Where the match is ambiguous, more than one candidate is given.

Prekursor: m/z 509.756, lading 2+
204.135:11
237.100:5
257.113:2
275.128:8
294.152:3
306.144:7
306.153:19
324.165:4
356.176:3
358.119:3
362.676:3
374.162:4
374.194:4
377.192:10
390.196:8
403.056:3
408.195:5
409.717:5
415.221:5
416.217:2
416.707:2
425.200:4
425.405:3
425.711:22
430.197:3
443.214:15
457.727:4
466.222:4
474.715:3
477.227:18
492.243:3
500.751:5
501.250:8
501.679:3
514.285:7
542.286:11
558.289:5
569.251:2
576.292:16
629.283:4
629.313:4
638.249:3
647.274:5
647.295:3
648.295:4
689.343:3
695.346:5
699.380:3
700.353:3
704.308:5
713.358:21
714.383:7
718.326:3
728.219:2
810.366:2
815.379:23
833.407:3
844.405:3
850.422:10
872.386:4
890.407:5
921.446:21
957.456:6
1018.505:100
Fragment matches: y2 at 204.135, b3 at 306.153, internal-HVS at 324.165, internal-HHV at 374.194, y4 at 390.196, b8^2 at 408.195, a4 at 415.221, y8-18^2 at 416.707, b4-18 at 425.200, y8^2 at 425.711, b4 at 443.214, y5 at 477.227, precursor-18^2 at 500.751, precursor-17^2 at 501.250, a5 at 514.285, b5 at 542.286, y6-18 at 558.289, y6 at 576.292, b6 at 629.313, y7-18 at 695.346, b7 at 700.353, y7 at 713.358, b8 at 815.379, a9 at 844.405, y8 at 850.422, b9 at 872.386, y9 at 921.446, precursor at 1018.505
Potential peptides:
1. PAHHVSADGK (99%)
Molecular formula: C43H67N15O14 | Theoretical neutral mass: 1017.4992 Da | Matched intensity: 72% | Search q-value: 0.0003 | Source protein: NADH-quinone oxidoreductase chain E (nuoE, A0A0H3C808) | Neutral mass: 1017.497 Da | Residues the ladder does not order: none

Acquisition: Species: Caulobacter vibrioides NA1000. Recorded for this sample: strain: NA1000; material: whole cells. Digestion was done with trypsin. Data acquired on timsTOF Pro.